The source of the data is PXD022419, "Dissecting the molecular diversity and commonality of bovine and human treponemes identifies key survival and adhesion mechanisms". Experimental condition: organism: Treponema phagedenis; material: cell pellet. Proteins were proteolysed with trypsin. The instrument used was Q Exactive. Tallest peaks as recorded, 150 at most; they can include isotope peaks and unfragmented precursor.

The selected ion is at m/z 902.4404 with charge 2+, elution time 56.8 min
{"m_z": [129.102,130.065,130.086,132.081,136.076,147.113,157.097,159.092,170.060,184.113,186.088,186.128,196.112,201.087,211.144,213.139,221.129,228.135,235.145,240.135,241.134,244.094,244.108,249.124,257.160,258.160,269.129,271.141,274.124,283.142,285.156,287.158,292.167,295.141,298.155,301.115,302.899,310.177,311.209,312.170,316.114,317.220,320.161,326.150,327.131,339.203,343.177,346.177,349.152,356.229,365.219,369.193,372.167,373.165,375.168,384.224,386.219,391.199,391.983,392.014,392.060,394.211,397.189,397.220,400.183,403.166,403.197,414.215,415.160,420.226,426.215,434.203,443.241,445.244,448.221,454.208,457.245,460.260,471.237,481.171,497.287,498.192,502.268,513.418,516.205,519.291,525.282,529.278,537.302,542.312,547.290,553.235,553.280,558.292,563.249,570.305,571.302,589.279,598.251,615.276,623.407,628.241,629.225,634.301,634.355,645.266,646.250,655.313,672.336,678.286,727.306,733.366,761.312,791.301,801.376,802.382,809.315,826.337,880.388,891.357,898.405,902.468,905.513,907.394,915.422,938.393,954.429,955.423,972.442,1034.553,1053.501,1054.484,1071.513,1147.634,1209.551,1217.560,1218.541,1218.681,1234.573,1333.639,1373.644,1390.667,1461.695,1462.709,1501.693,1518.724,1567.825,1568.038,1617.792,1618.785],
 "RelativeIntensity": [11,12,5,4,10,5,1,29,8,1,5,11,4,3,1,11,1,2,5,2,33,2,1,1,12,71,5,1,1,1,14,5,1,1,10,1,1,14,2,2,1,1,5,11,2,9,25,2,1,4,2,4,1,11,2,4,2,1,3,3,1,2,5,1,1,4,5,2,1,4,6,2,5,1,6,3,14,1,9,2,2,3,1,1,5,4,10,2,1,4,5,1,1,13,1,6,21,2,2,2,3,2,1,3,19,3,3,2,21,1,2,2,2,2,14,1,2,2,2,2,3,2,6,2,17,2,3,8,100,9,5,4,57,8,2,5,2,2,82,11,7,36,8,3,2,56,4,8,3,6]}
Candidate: WVGAGVYVGNENTFYK [99%]
Precursor mass error: +1.9 ppm | Intensity explained: 64% | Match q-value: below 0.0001
Fragment assignments:
y1-H2O 129.10
y1-NH3 130.09
immonium Y 136.08
y1 147.11
internal VG 157.10
immonium W 159.09
internal GAG 186.09
internal TF-CO 221.13
internal VGA 228.14
internal NE 244.09
internal TF 249.12
a2 258.16
internal VGN 271.14
internal VGAG 285.16
y2-H2O 292.17
internal GNE 301.12
y2 310.18
internal GVY 320.16
b3 343.18
a4 386.22
internal AGVY 391.20
internal VGNE 400.18
b4 414.22
internal GNEN 415.16
internal YVGN 434.20
a5 443.24
y3 457.25
b5 471.24
a6 542.31
y4 558.29
b6 570.31
y5-NH3 655.31
y5 672.34
b7 733.37
y6 801.38
y6 iso1 802.38
y7 915.42
y8-H2O 954.43
y8-NH3 955.42
y8 972.44
y9-H2O 1053.50
y9-NH3 1054.48
y9 1071.51
y10-NH3 1217.56
y10 1234.57
y11 1333.64
y12-NH3 1373.64
y12 1390.67
y13 1461.70
y13 iso1 1462.71
y14-NH3 1501.69
y14 1518.72
y15 1617.79
y15 iso1 1618.79